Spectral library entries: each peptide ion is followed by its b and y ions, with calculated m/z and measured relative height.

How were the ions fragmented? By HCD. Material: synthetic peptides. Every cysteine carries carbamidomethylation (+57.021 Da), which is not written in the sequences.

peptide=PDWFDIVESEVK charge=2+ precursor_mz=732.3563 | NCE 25
147.113 16 y(1)
213.087 92 b(2)
246.181 26 y(2)
375.224 5 y(3)
399.166 75 b(3)
462.256 28 y(4)
546.235 28 b(4)
591.298 38 y(5)
626.316 16 y(10)²⁺
661.262 48 b(5)
690.367 67 y(6)
774.346 23 b(6)
803.451 47 y(7)
873.414 14 b(7)
918.478 100 y(8)
1002.457 12 b(8)
1065.546 86 y(9)
1089.489 3 b(9)
1218.531 6 b(10)
1251.626 70 y(10)
1317.600 5 b(11)
1366.652 35 y(11)

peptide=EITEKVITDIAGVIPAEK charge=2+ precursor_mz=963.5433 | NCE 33
147.113 3 y(1)
243.134 6 b(2)
276.155 8 y(2)
344.182 4 b(3)
347.193 5 y(3)
444.245 100 y(4)
473.224 5 b(4)
557.329 16 y(5)
571.819 1 b(10)²⁺
601.319 6 b(5)
607.337 1 b(11)²⁺
635.848 2 b(12)²⁺
700.388 22 b(6)
713.419 8 y(7)
727.435 4 y(14)²⁺
784.456 8 y(8)
813.472 9 b(7)
842.480 2 y(16)²⁺
897.540 9 y(9)
914.519 2 b(8)
1012.567 6 y(10)
1029.546 5 b(9)
1113.615 13 y(11)
1142.630 2 b(10)
1213.667 2 b(11)
1226.699 15 y(12)
1270.689 4 b(12)
1325.767 9 y(13)
1369.757 4 b(13)
1453.862 3 y(14)
1482.841 3 b(14)

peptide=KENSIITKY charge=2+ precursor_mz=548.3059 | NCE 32
182.081 100 y(1)
310.176 67 y(2)
411.224 42 y(3)
524.308 17 y(4)
572.304 50 b(5)
685.388 50 b(6)
786.436 46 b(7)
967.509 29 y(8)